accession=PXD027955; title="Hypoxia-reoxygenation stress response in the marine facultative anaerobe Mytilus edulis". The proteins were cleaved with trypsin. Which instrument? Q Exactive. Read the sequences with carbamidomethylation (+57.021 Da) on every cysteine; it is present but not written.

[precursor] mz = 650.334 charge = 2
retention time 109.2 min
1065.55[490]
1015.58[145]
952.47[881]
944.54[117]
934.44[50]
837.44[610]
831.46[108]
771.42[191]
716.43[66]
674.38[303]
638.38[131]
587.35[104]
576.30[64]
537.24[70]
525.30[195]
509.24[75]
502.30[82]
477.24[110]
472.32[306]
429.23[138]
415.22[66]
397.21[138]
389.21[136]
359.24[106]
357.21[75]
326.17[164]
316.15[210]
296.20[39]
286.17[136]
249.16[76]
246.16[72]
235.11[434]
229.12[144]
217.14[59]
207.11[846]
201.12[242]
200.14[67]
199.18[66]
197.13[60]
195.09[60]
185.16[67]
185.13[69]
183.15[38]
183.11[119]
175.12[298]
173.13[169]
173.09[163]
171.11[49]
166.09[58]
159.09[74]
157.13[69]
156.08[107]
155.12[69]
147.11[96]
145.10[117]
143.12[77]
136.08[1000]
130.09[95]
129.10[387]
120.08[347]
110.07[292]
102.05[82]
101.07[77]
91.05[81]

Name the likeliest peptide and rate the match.
* AYIDYSDLLAR (very strong, 99%)

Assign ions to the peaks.
- y1, 175.12
- y2, 246.16
- y3, 359.24
- y4, 472.32
- y5, 587.35
- y6, 674.38
- y7, 837.44
- y8, 952.47
- y9, 1065.55
- b2, 235.11
- a2, 207.11
- int(LA-CO), 157.13
- int(LA), 185.13
- int(ID-CO), 201.12
- int(ID), 229.12
- int(SDL), 316.15
- int(SDLL), 429.23
- Imm-Y, 136.08
Probable co-eluting peptide: TAIAIDTIINQK, 2+, precursor 650.88. Ions: y1 147.11, b2 173.09, b3 286.17, b4 357.21, y3 389.21, y4 502.30, y6 716.43, y7 831.46, y8 944.54, y9 1015.58